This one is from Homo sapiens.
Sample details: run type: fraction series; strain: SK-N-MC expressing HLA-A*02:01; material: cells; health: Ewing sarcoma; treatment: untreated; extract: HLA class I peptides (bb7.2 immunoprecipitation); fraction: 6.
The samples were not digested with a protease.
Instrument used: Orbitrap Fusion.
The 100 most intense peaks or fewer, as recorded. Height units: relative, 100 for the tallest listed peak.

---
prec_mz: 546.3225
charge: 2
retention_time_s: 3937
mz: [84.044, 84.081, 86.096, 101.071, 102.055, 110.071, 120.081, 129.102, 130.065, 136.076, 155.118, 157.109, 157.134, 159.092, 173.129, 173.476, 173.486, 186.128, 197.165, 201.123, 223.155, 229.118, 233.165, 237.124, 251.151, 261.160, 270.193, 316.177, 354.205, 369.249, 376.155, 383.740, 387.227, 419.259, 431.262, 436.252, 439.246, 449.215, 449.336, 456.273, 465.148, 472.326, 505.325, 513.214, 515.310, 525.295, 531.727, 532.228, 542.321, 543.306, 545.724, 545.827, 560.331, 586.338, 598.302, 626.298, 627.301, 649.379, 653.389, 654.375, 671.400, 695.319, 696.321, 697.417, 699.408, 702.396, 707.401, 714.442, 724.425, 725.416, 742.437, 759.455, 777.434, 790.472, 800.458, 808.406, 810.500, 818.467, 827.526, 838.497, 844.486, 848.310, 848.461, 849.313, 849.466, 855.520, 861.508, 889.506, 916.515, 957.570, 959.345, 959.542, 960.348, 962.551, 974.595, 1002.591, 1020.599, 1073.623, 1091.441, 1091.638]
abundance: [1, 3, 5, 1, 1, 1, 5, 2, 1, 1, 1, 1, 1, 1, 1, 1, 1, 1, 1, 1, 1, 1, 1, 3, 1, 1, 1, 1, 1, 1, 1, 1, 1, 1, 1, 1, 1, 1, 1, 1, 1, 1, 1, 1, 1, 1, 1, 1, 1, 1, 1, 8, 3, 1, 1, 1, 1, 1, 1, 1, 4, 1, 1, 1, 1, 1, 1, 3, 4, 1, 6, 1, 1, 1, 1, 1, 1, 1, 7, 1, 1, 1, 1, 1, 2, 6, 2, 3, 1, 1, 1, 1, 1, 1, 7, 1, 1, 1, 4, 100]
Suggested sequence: RLWSKAIFA
Confidence in the match: 99%
Elemental formula: C53H82N14O11; Mass error: +1.6 ppm; Intensity explained: 77%; Cleavages seen: 7 of 8; Protein: Large ribosomal subunit protein eL33 (RPL35A, P18077); Position in protein: 4-12; Organism: Homo sapiens; Observed mass: 1090.630 Da; Order taken from the database: R1-L2
Annotated peaks: 1091.638: p+; 827.526: a7+; 974.595: a8+; 742.437: b6+; 855.520: b7+; 86.096: imm. L/I; 120.081: imm. F; 724.425: b6-H2O+; 671.400: b5+; 714.442: a6+; 237.124: y2+; 84.081: imm. K-NH3; 543.306: b4+; 1002.591: b8+; 654.375: b5-NH3+; 456.273: b3+; 515.310: a4+; 653.389: b5-H2O+; 525.295: b4-H2O+; 270.193: b2+; 159.092: imm. W; 725.416: b6-NH3+; 439.246: b3-NH3+; 419.259: b7-H2O++; 838.497: b7-NH3+